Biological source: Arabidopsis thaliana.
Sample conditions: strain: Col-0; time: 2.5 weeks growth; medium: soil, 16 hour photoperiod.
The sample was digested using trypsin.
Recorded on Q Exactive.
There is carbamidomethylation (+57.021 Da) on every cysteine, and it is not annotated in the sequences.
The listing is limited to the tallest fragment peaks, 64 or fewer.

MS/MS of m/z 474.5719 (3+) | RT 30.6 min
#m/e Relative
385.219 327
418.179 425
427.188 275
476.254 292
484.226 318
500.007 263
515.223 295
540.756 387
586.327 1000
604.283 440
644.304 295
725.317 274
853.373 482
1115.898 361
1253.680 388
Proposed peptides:
  VLENLGADPSNIR with an aluminium ion in place of three protons (+23.958 Da); the site is not settled	40%
  another sequence or form	60%
Neutral mass: 1420.694 Da
Fragment matches:
mz,ion
586.327,y5
853.373,y8
418.179,y8-H2O++
540.756,y10++
385.219,y3-NH3
427.188,y8++
725.317,y6